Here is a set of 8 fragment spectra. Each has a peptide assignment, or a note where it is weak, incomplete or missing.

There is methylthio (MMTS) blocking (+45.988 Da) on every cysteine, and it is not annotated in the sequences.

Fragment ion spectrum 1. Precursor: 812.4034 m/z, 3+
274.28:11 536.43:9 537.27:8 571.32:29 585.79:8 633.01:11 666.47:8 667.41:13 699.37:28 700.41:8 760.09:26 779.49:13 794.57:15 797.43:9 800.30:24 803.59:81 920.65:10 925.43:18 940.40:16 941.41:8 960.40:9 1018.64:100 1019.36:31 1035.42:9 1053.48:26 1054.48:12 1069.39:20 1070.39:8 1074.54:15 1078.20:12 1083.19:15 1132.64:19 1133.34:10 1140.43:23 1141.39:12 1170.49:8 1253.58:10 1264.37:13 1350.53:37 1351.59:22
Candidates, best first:
1) VAVEPVPEHLVPGKSEEVEESSS at M+1, 90%
Mods: none
Precursor neutral mass: 2434.188 Da (M+1 peak)
Peak assignments:
1018.64 y19++
803.59 b8-H2O+
1053.48 b10-H2O+
1069.39 b20-H2O++ or b20-NH3++
1132.64 y21++
1083.19 y20++
1264.37 y12+
1078.20 b20++
1054.48 b10-H2O+ isotope
633.01 y12++
920.65 y17++
536.43 b10++
585.79 b11++
1170.49 b11+

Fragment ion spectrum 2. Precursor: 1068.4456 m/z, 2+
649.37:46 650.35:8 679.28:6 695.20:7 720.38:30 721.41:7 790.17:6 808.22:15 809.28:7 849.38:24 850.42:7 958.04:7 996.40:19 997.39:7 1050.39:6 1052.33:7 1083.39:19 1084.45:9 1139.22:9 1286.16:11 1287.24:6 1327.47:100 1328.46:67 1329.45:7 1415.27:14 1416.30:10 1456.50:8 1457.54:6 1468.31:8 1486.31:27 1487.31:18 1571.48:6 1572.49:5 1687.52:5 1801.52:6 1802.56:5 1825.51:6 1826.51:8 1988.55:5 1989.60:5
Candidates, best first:
1) CAIDDDEPFSFEAPEIYK at M+1, 99%
Mods: only the fixed ones
Precursor neutral mass: 2134.877 Da (M+1 peak)
Peak assignments:
1327.47 y11+
1328.46 y11+ isotope
649.37 y5+
720.38 y6+
1486.31 b13+
849.38 y7+
1083.39 y9+
996.40 y8+
1487.31 b13+ isotope
808.22 b7+
1415.27 b12+
1286.16 b11+
1416.30 b12+ isotope
1084.45 y9+ isotope
1139.22 b10+
1468.31 b13-H2O+
650.35 y5+ isotope
1456.50 y12+
721.41 y6+ isotope
809.28 b7+ isotope
997.39 y8+ isotope
1052.33 b9+
958.04 y16++
850.42 y7+ isotope
790.17 b7-H2O+
1457.54 y12+ isotope
1287.24 b11+ isotope
1825.51 b16+
1571.48 y13+
679.28 b6+
1801.52 y15+
1989.60 b17+ isotope
1572.49 y13+ isotope
1988.55 b17+
1802.56 y15+ isotope

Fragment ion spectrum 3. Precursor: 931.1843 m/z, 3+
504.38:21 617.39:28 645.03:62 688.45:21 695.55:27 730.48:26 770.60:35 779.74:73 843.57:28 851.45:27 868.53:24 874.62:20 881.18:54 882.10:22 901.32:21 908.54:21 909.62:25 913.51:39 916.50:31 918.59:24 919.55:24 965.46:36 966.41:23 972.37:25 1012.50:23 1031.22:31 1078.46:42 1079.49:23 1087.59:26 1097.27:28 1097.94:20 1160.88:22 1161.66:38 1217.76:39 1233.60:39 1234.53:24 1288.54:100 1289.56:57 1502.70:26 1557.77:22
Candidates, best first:
1) IIKEFVLENFPATPILNYALEVEK at M+1, 99%
Mods: none
Precursor neutral mass: 2790.531 Da (M+1 peak)
Peak assignments:
1288.54 y11+
779.74 y14++
645.03 y11++
1289.56 y11+ isotope
1078.46 y9+
913.51 b16++
1233.60 b10+
965.46 y8+
1031.22 y18++
843.57 b7+
617.39 y5+
695.55 y12++
851.45 y7+
1087.59 b19++
1502.70 b13+
730.48 b6+
972.37 b8+
1234.53 b10+ isotope
1079.49 y9+ isotope
966.41 y8+ isotope
1557.77 y14+
504.38 y4+
688.45 y6+

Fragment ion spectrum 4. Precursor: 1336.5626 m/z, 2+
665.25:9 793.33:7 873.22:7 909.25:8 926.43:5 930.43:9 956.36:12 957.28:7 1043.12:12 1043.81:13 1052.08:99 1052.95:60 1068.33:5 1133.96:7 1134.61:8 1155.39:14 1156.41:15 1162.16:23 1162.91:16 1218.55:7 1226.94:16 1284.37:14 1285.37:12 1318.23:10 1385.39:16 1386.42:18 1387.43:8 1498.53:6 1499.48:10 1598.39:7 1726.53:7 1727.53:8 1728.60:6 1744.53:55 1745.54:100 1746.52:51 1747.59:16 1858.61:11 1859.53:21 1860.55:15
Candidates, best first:
1) SMEGYPFNPCLTEAQYKEMEEK at M+2, 40%
2) SMEGYPFNPCLTEAQ[Deamidated]YKEMEEK at M+1, 35%
3) SMEGYPFN[Deamidated]PCLTEAQYKEMEEK at M+1, 25%
Either deamidation, or the instrument picked a heavier isotope.
Precursor neutral mass: 2671.111 Da (M+2 peak)
Peak assignments (first sequence):
1052.08 y17++
1744.53 y14+
1162.16 y19++
1859.53 b16-H2O+
1386.42 b12+
1226.94 y20++
1385.39 y11+
1860.55 b16-H2O+ isotope
1155.39 y9+
1284.37 y10+
1043.12 y17-H2O++
956.36 y7+
1858.61 y15+
665.25 y5+ or b6+
1387.43 b12+ isotope
909.25 b8-NH3+
793.33 y6+
1726.53 y14-H2O+
873.22 y14++
957.28 y7+ isotope
926.43 b8+

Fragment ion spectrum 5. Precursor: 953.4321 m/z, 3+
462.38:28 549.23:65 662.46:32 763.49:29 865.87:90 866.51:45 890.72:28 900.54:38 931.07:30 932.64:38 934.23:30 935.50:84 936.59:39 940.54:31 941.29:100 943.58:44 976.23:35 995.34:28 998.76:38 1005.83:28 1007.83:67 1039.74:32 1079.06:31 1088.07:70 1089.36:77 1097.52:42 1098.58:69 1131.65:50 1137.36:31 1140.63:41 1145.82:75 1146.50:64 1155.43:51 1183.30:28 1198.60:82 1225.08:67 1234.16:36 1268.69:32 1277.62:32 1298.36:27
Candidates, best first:
1) TSMEESPDVAQDAVVEMFQTLSASER at M+1, 90%
Mods: none
Precursor neutral mass: 2857.274 Da (M+1 peak)
Peak assignments:
941.29 y17++
1198.60 b22++
1098.58 b20++
549.23 y5+
1155.43 b21++
1097.52 y20++
1140.63 y21++
1234.16 b23++
976.23 b9+
1268.69 b24-H2O++
662.46 y6+
1277.62 b24++
763.49 y7+
462.38 y4+
1298.36 y11+

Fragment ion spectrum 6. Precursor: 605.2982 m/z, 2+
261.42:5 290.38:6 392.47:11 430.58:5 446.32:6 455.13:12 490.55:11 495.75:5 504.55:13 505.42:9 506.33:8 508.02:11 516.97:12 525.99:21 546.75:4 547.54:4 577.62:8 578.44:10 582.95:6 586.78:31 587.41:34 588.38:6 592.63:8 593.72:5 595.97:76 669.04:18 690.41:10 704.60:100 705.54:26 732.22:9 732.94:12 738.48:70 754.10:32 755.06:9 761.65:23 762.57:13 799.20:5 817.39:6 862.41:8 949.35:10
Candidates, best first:
1) SATSTANALMNK at M+1, 99%
Mods: none
Precursor neutral mass: 1208.582 Da (M+1 peak)
Peak assignments:
704.60 b8+
595.97 prec-H2O++
705.54 b8+ isotope
761.65 y7+
525.99 y10++
762.57 y7+ isotope
516.97 y10-H2O++
392.47 y3+
690.41 y6+
862.41 y8+
817.39 b9+
261.42 y2+

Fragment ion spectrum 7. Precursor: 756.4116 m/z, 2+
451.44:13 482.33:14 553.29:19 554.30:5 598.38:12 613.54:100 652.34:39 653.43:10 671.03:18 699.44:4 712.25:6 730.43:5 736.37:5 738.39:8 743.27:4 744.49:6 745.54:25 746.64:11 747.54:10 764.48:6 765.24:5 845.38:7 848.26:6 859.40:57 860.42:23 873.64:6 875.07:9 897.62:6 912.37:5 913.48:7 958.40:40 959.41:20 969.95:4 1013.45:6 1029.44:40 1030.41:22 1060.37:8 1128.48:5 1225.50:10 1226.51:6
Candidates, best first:
1) LGDPVAVNFFYLR at M+1, 99%
Mods: none
Precursor neutral mass: 1510.809 Da (M+1 peak)
Peak assignments:
613.54 y10++
859.40 y6+
958.40 y7+
1029.44 y8+
652.34 b7+
745.54 y5+
860.42 y6+ isotope
1030.41 y8+ isotope
959.41 y7+ isotope
553.29 b6+
671.03 y11++
482.33 b5+
451.44 y3+
598.38 y4+
746.64 y5+ isotope
1225.50 y10+
653.43 b7+ isotope
1060.37 b10+
738.39 a8+
913.48 b9+
1226.51 y10+ isotope
554.30 b6+ isotope
1128.48 y9+
699.44 y12++

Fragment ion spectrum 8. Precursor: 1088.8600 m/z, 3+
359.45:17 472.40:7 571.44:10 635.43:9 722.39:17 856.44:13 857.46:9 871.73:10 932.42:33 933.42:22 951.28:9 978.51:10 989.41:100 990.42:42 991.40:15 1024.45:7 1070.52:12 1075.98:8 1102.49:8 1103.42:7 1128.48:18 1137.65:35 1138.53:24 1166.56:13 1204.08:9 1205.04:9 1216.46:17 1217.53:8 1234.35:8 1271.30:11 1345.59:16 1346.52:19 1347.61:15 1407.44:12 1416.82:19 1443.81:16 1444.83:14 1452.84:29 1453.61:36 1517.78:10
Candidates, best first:
1) KLETVWVSCEGENPADIENIGPISYLPSR at M+2, 45%
2) KLETVWVSCEGEN[Deamidated]PADIENIGPISYLPSR at M+1, 35%
3) KLETVWVSCEGENPADIEN[Deamidated]IGPISYLPSR at M+1, 5%
Either deamidation, or the instrument picked a heavier isotope.
Precursor neutral mass: 3263.558 Da (M+2 peak)
Peak assignments (first sequence):
989.41 y9+
990.42 y9+ isotope
1137.65 b20++
932.42 y8+
1452.84 b26++
933.42 y8+ isotope
1346.52 y24++
1128.48 b20-H2O++
722.39 y6+
1216.46 y11+
1443.81 b26-H2O++
1345.59 y12+
856.44 b7+
1407.44 b12+
1271.30 b23++
871.73 y16++
571.44 b5+
857.46 b7+ isotope
1204.08 y22++
635.43 y5+
1217.53 y11+ isotope
1102.49 y10+
1024.45 b18++

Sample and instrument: The analysed material came from Bemisia tabaci. Adults ground in liquid nitrogen, TCA-acetone precipitation, urea solubilisation, DTT reduction, MMTS blocking, trypsin digestion, SPE desalting; nanoLC C18 on LTQ Orbitrap Velos, top-10 DDA, triplicate injections with blanks. The sample: material: whole adult insects; medium: cotton seedlings. Proteins were cut into peptides with trypsin. Note that the instrument was LTQ Orbitrap Velos. Low-resolution MS/MS; allow 0.5 m/z on fragment masses.